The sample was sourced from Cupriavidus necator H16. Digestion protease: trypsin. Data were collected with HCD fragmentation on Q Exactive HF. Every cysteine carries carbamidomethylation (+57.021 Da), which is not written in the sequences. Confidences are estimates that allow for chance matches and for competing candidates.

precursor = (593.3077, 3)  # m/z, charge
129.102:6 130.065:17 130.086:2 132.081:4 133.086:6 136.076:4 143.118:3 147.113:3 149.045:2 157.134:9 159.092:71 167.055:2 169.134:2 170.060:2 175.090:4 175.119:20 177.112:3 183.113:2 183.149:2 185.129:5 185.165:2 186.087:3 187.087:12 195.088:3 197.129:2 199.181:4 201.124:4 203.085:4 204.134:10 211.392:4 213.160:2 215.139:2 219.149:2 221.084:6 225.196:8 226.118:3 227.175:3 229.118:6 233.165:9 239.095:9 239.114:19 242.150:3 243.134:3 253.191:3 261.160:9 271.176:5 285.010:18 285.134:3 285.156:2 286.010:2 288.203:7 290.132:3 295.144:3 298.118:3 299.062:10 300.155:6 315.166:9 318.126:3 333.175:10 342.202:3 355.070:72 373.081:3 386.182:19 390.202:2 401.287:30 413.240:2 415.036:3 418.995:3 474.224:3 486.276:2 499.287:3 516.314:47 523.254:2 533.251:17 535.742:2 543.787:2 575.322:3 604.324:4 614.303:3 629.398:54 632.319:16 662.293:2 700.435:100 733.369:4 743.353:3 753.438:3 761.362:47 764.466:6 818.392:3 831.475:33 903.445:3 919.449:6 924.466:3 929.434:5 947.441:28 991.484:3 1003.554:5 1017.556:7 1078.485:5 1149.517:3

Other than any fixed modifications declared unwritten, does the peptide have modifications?
No modification to report.

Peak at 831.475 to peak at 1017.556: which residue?
The two peaks differ by 186.081; this matches tryptophan (W), residue mass 186.079.

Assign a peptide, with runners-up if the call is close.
{"THFFVEWMALDLIR": "99%"}

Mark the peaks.
175.119 = y(1), 288.203 = y(2), 401.287 = y(3), 516.314 = y(4), 629.398 = y(5), 700.435 = y(6), 831.475 = y(7), 1017.556 = y(8), 239.114 = b(2), 386.182 = b(3), 533.251 = b(4), 632.319 = b(5), 761.362 = b(6), 947.441 = b(7), 474.224 = b(7)++, 1078.485 = b(8), 1149.517 = b(9), 271.176 = y(2)-NH3, 499.287 = y(4)-NH3, 614.303 = b(5)-H2O, 743.353 = b(6)-H2O, 929.434 = b(7)-H2O, 604.324 = a(5), 733.369 = a(6), 919.449 = a(7), 157.134 = int. AL-CO, 175.090 = int. MA-CO, 185.129 = int. AL, 199.181 = int. LI-CO, 201.124 = int. VE-CO, 203.085 = int. MA, 227.175 = int. LI, 229.118 = int. VE, 285.134 = int. HF, 290.132 = int. WM-CO, 295.144 = int. FF, 300.155 = int. ALD, 318.126 = int. WM, 342.202 = int. LDL, 413.240 = int. ALDL, 523.254 = int. FFVE, 159.092 = imm W

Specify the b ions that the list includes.
b2, b3, b4, b5, b6, b7, b8 and b9.

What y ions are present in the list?
y1, y2, y3, y4, y5, y6, y7 and y8.